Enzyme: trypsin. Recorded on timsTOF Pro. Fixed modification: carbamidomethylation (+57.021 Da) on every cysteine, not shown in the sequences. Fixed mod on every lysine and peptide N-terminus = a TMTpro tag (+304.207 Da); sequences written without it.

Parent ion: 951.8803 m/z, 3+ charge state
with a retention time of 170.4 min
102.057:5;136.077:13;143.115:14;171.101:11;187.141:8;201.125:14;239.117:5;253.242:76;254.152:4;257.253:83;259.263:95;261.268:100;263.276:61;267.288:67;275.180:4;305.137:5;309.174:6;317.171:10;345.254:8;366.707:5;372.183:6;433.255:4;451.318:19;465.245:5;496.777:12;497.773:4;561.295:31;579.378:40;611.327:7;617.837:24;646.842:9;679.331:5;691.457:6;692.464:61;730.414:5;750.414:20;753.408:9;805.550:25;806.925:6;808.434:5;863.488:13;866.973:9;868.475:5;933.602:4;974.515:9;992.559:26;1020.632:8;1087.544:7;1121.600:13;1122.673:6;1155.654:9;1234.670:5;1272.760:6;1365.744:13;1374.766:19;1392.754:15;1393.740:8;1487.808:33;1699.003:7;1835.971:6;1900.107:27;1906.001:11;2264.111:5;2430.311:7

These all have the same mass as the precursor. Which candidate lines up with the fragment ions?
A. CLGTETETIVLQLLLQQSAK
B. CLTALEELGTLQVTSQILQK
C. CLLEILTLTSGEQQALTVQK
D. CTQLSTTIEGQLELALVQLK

Candidate B: CLTALEELGTLQVTSQILQK. For the b and y ions, the match counts are 3 for A, 13 for B, 3 for C and 3 for D.

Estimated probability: 99%
Peaks accounted for: y1+ (451.318), b1+ (465.245), y2+ (579.378), y3+ (692.464), b4+ (750.414), y4+ (805.550), b5+ (863.488), y5+ (933.602), b6-H2O+ (974.515), b6+ (992.559), y6+ (1020.632), b7+ (1121.600), b8+ (1234.670), b10+ (1392.754), b11-H2O+ (1487.808)